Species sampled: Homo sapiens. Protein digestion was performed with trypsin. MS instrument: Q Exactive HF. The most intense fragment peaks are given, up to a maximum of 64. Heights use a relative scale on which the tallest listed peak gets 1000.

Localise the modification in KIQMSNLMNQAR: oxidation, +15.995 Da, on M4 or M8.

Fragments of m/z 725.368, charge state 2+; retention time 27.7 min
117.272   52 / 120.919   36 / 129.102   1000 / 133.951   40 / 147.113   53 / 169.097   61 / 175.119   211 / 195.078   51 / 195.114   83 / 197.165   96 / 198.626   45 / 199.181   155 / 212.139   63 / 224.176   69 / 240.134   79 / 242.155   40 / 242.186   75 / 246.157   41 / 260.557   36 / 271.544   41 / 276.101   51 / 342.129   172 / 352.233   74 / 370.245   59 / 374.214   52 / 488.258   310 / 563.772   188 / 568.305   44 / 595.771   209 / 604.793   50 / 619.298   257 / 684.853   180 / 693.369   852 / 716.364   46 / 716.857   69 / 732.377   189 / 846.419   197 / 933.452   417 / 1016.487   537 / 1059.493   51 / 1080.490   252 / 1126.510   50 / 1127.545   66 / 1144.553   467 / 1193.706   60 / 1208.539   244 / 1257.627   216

Modified at M4: KIQM[Oxidation]SNLMNQAR. The site that agrees with y5 at 619.298, y7 at 846.419 and y8 at 933.452 is M4 and not M8.

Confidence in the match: 99%
Assignments:
m/z 175.12: y1
m/z 224.18: b2-H2O
m/z 242.19: b2
m/z 246.16: y2
m/z 352.23: b3-H2O
m/z 370.25: b3
m/z 374.21: y3
m/z 488.26: y4
m/z 595.77: y10-H2O(2+)
m/z 619.30: y5
m/z 693.37: precursor-CH4SO(2+)
m/z 716.36: precursor-H2O(2+)
m/z 716.86: precursor-NH3(2+)
m/z 732.38: y6
m/z 846.42: y7
m/z 933.45: y8
m/z 1016.49: y9-CH4SO
m/z 1059.49: b9-NH3
m/z 1080.49: y9
m/z 1144.55: y10-CH4SO
m/z 1208.54: y10